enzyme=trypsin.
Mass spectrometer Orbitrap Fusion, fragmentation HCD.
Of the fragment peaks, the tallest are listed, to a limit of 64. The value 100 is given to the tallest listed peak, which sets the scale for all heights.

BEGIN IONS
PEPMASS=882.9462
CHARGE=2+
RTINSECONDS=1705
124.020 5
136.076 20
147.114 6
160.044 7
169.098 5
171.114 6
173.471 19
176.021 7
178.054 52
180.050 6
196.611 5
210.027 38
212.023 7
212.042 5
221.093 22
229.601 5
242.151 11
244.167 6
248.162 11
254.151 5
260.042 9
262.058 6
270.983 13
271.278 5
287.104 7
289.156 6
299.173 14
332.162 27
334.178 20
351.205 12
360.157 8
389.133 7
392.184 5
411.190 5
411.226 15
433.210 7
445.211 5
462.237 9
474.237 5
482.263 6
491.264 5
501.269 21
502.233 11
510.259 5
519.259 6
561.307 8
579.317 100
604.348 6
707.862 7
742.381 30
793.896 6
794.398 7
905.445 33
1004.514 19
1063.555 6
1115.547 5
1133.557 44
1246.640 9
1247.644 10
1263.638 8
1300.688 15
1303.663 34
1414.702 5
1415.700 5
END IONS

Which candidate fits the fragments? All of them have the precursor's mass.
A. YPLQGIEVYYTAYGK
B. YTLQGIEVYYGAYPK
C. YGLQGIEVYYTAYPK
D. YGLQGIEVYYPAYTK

Answer: D
Compare the matched b and y ions: 4 for A, 2 for B, 13 for C and 15 for D.

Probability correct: 0.99
Assignments: 136.076 -> immonium Y | 147.114 -> y1 | 169.098 -> int PA | 171.114 -> int GL | 221.093 -> b2 | 242.151 -> int LQ | 248.162 -> y2 | 299.173 -> int GLQ | 332.162 -> int YPA | 334.178 -> b3 | 392.184 -> int EVY | 411.226 -> y3 | 433.210 -> int PAYT | 445.211 -> b4-17 | 462.237 -> b4 | 482.263 -> y4 | 491.264 -> a5 | 502.233 -> b5-17 | 519.259 -> b5 | 561.307 -> y5-18 | 579.317 -> y5 | 742.381 -> y6 | 905.445 -> y7 | 1004.514 -> y8 | 1115.547 -> y9-18 | 1133.557 -> y9 | 1246.640 -> y10 | 1247.644 -> y10 isotope | 1303.663 -> y11 | 1414.702 -> y12-17 | 1415.700 -> y12-17 isotope